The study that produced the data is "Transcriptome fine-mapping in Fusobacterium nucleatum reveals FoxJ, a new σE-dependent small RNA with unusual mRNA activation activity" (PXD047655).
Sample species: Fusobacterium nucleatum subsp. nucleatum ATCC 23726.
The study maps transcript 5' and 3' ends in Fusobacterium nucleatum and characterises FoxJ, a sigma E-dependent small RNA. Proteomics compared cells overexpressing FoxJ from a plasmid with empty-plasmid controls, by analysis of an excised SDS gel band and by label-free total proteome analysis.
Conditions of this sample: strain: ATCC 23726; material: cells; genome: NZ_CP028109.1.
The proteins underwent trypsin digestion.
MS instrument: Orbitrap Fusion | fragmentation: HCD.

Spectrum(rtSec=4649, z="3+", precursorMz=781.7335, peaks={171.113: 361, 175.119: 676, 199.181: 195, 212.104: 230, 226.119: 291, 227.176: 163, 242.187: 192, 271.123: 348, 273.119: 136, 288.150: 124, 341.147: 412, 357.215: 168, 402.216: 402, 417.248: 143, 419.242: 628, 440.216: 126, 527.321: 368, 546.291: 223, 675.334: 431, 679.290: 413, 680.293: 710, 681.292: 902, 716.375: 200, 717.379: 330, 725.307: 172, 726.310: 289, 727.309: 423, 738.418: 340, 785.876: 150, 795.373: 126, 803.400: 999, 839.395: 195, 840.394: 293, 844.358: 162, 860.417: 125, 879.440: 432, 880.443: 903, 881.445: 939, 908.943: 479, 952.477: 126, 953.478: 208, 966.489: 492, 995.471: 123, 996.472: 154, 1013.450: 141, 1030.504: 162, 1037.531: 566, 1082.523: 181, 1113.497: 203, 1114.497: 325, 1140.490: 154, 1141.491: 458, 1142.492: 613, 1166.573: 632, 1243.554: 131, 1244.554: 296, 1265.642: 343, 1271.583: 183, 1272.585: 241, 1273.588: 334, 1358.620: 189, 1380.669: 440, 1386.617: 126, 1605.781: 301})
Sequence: VAIKDPNPQDVEAYKEELER
Conf.: firm, 99%
Mods: none | Explained intensity: 38% | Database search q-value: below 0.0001 | Protein: Peptidyl-prolyl cis-trans isomerase (HMPREF0397_1674, D5REN9) | Organism: Fusobacterium nucleatum | Precursor neutral mass: 2342.179 Da | Order not shown by the fragments: V1-A2, K4-D5, P8-Q9, L18-E19
Ion assignments: 803.400 = y13²⁺; 175.119 = y1; 1166.573 = y9; 1037.531 = y8; 966.489 = y7; 908.943 = y15²⁺; 1380.669 = y11; 675.334 = y5; 341.147 = internal PQD; 402.216 = y6²⁺; 527.321 = b5; 171.113 = b2; 1265.642 = y10; 738.418 = b7; 1605.781 = y13; 546.291 = y4; 357.215 = internal IKD; 1030.504 = y17²⁺; 417.248 = y3; 440.216 = internal PQDV; 860.417 = y14²⁺